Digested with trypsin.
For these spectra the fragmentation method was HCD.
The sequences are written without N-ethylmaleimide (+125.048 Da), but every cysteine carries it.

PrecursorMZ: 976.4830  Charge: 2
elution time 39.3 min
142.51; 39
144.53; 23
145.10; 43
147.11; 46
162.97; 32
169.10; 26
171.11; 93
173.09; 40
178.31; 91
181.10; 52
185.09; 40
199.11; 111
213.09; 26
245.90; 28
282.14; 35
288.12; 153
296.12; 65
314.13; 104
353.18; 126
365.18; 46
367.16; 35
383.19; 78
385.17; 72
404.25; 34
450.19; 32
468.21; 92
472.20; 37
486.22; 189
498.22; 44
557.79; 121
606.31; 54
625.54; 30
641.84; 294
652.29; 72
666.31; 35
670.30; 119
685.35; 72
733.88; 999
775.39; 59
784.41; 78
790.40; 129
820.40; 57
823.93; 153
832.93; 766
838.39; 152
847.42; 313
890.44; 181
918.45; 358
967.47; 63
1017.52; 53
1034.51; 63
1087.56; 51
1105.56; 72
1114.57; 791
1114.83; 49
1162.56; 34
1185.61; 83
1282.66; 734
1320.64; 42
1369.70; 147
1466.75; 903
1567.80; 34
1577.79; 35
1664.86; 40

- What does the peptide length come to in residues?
  The peptide has 21 residues.

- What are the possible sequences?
  TADPTPSPAPVAGPSDSSAVK, secure

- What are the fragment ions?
  a2 145.10
y1 147.11
int(PA) 169.10
int(VA) 171.11
b2 173.09
int(PT-H2O) 181.10
int(PS) 185.09
int(PT) 199.11
int(DP) 213.09
b3 288.12
int(DPT-H2O) 296.12
int(DPT) 314.13
int(PSPA) 353.18
b4-H2O 367.16
int(PTPS) 383.19
b4 385.17
y4 404.25
b5-H2O 468.21
b5 486.22
y12^2 557.79
y6 606.31
y14^2 641.84
b7-H2O 652.29
b7 670.30
y15^2 685.35
y16^2 733.88
y17-H2O^2 775.39
y17^2 784.41
y8 790.40
y18-H2O^2 823.93
y18^2 832.93
b9 838.39
y9 847.42
y19^2 890.44
y10 918.45
p-H2O^2 967.47
y11 1017.52
b11 1034.51
b12 1105.56
y12 1114.57
y13 1185.61
y14 1282.66
y15 1369.70
y16 1466.75
y17 1567.80
y18 1664.86

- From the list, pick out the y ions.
  y1, y4, y6, y8, y9, y10, y11, y12, y13, y14, y15, y16, y17, y18 and y19.